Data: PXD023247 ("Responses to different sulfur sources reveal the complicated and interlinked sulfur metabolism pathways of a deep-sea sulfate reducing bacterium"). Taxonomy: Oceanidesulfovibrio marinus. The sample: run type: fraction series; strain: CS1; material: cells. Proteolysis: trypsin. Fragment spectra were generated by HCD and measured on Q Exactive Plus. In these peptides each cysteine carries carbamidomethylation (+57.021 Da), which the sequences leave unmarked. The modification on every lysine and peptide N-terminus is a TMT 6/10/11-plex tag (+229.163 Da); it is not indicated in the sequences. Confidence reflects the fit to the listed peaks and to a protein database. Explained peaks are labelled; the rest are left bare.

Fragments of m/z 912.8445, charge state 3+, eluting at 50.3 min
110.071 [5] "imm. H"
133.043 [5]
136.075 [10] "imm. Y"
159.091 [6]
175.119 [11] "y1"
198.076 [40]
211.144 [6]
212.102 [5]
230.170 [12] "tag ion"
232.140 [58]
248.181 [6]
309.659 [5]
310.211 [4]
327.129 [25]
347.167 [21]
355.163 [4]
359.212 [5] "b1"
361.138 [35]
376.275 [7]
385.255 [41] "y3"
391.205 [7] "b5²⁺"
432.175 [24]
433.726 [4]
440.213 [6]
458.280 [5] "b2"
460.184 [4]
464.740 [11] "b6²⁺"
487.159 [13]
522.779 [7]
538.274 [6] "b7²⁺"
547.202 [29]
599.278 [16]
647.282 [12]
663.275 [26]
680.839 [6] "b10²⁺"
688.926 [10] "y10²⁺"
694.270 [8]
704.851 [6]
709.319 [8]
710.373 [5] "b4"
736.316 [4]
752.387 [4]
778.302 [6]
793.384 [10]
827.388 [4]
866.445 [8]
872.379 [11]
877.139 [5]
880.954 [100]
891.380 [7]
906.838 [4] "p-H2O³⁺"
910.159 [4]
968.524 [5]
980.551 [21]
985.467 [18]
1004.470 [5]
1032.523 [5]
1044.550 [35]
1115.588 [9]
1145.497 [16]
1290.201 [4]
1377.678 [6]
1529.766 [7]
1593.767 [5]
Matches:
1. EVHDAFFLGDATSYIVKPLR [90%]
Calculated mass: 2735.5052 Da
Backbone bonds with an ion: 9 of 19
From protein: Response regulator (DQK91_12700, A0A6P1ZI66)
Species: Oceanidesulfovibrio marinus